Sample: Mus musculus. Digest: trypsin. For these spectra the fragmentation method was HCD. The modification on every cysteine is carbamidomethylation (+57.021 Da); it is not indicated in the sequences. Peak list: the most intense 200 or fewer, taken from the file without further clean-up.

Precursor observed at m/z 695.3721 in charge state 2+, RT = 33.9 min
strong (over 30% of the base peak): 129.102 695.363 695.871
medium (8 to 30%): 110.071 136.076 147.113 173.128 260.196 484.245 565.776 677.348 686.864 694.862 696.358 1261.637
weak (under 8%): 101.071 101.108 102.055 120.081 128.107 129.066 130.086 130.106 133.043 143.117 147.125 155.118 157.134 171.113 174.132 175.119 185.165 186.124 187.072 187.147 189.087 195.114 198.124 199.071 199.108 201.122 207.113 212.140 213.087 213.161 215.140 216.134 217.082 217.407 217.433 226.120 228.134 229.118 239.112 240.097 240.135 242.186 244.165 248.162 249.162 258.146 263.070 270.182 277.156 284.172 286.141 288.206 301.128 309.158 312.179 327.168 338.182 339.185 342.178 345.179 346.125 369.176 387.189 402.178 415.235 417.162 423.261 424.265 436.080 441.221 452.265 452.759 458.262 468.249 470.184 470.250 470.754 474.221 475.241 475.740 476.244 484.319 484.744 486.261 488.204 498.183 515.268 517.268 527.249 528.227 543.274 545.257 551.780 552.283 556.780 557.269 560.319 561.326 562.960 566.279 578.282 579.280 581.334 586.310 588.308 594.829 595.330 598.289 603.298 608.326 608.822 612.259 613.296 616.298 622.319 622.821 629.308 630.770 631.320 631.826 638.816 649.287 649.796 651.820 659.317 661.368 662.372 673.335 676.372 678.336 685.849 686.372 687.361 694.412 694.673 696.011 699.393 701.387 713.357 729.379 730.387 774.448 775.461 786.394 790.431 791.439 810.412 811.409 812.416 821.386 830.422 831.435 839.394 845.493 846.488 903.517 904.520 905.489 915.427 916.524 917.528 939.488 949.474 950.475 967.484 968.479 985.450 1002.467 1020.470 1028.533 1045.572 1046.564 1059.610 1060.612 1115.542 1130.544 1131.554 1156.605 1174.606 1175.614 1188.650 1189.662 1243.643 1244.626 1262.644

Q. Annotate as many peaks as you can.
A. 147.113 = y1 +K; 260.196 = y2 +L; 423.261 = y3 +Y; 560.319 = y4 +H; 661.368 = y5 +T; 774.448 = y6 +I; 845.493 = y7 +A; 916.524 = y8 +A; 1045.572 = y9 +E; 1174.606 = y10 +E; 1261.637 = y11 +S; 631.320 = y11²⁺; 216.134 = b2 +KS; 345.179 = b3 +E; 474.221 = b4 +E; 545.257 = b5 +A; 616.298 = b6 +A; 729.379 = b7 +I; 830.422 = b8 +T; 967.484 = b9 +H; 484.245 = b9²⁺; 1130.544 = b10 +Y; 565.776 = b10²⁺; 1243.643 = b11 +L; 622.319 = b11²⁺; 129.102 = y1-H2O; 130.086 = y1-NH3; 242.186 = y2-H2O; 1028.533 = y9-NH3; 1156.605 = y10-H2O; 1244.626 = y11-NH3; 198.124 = b2-H2O; 199.108 = b2-NH3; 327.168 = b3-H2O; 527.249 = b5-H2O; 528.227 = b5-NH3; 598.289 = b6-H2O; 812.416 = b8-H2O; 949.474 = b9-H2O; 950.475 = b9-NH3; 475.241 = b9-H2O²⁺; 556.780 = b10-H2O²⁺; 557.269 = b10-NH3²⁺; 101.108 = a1; 701.387 = a7; 939.488 = a9; 686.372 = p-H2O²⁺; 686.864 = p-NH3²⁺; 189.087 = SE-CO internal; 199.071 = SE-H2O internal; 215.140 = IT internal; 217.082 = SE internal; 239.112 = TH internal; 249.162 = YL-CO internal; 277.156 = YL internal; 301.128 = HY internal; 346.125 = SEE internal; 402.178 = THY internal; 417.162 = SEEA internal; 102.055 = imm E; 110.071 = imm H; 136.076 = imm Y; 130.106 = y1-H2O iso1; 424.265 = y3 iso1; 475.740 = b9-H2O²⁺ iso1; 476.244 = b9-H2O²⁺ iso2; 484.744 = b9²⁺ iso1; 561.326 = y4 iso1; 566.279 = b10²⁺ iso1; 622.821 = b11²⁺ iso1; 631.826 = y11²⁺ iso1; 662.372 = y5 iso1; 687.361 = p-NH3²⁺ iso1; 730.387 = b7 iso1; 917.528 = y8 iso1; 968.479 = b9 iso1; 1131.554 = b10 iso1; 1175.614 = y10 iso1; 1262.644 = y11 iso1

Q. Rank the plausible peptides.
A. KSEEAAITHYLK (99%)

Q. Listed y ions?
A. y1, y2, y3, y4, y5, y6, y7, y8, y9, y10 and y11.

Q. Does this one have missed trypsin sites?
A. 1 (after K1).

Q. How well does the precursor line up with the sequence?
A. Against the calculated m/z of 695.3723, the error is -0.2 ppm.